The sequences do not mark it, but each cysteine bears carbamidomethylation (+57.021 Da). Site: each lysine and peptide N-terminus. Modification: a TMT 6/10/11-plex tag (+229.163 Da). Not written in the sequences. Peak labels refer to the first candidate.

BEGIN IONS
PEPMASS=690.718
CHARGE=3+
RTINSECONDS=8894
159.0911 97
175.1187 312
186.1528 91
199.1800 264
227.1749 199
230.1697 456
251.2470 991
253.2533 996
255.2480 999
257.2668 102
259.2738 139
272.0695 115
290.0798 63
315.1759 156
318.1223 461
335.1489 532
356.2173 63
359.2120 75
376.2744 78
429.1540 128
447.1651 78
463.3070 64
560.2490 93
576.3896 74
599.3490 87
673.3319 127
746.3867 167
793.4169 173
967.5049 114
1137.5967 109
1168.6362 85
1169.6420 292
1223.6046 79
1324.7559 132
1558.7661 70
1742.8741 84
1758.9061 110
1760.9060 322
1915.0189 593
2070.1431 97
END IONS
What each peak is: 376.2744 (y1); 463.3070 (y2); 576.3896 (y3); 1324.7559 (y10); 746.3867 (b5); 2070.1431 (parent); 230.1697 (cleaved tag)
Best candidate: SNSLDGVQIVTELSK with a sodium ion in place of a proton (+21.982 Da) (unlocalised), long shot

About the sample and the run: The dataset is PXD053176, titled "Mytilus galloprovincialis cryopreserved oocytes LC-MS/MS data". Sample: Mytilus galloprovincialis. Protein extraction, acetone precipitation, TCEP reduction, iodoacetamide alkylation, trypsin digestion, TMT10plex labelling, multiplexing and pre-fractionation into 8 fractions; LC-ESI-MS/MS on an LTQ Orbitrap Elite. The enzyme used for digestion was trypsin. What were the spectra measured on? LTQ Orbitrap Elite.